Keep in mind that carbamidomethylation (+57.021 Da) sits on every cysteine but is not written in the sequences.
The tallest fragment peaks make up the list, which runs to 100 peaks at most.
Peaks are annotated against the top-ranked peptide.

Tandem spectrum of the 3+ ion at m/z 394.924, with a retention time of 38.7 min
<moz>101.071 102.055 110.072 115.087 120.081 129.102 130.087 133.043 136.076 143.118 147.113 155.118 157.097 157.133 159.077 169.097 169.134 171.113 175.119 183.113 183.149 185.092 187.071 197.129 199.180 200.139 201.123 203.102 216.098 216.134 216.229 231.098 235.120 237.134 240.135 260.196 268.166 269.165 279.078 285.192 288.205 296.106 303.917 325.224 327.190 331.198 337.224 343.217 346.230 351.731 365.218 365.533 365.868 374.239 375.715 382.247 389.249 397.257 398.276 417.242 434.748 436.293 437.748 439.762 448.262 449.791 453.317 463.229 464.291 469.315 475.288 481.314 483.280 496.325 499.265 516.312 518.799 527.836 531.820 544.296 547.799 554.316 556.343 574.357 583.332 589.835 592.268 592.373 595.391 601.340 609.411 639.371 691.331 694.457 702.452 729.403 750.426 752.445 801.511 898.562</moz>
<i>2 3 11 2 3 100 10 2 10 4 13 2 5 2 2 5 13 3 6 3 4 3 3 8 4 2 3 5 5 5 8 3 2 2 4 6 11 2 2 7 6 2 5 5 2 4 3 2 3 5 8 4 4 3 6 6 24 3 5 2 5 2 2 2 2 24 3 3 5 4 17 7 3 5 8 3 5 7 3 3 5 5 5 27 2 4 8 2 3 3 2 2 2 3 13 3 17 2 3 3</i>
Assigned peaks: y1-H2O (129.102) | y1-NH3 (130.087) | y1 (147.113) | b2-NH3 (169.097) | b4-NH3^2 (183.113) | y2 (260.196) | b3-NH3 (268.166) | b3 (285.192) | internal PVK (325.224) | y6-NH3^2 (343.217) | b7-NH3^2 (346.230) | y6^2 (351.731) | b4-NH3 (365.218) | y3 (374.239) | b4 (382.247) | parent-NH3^3 (389.249) | y8^2 (449.791) | a5 (453.317) | b5-NH3 (464.291) | y4 (475.288) | b5 (481.314) | y10^2 (527.836) | y5-H2O (556.343) | y5 (574.357) | b6-NH3 (592.373) | b6 (609.411) | y6 (702.452) | y7 (801.511) | y8 (898.562)
Peptide: KGVPVKVTNIK (confidence 99%)
Modified residues: none
Calculated monoisotopic mass: 1181.7496 Da
Intensity explained: 53%
Bonds covered: 9 of 10
Taxon: Mus musculus
Neutral mass: 1181.750 Da
Residues the ladder does not order: G2-V3

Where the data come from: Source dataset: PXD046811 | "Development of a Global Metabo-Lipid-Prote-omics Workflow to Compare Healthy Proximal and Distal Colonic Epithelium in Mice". The specimen is from Mus musculus. Recorded for this sample: genotype: wild type; health: healthy. Digestion of the proteins employed trypsin. The measurements used Q Exactive HF-X as the mass spectrometer and HCD for fragmentation.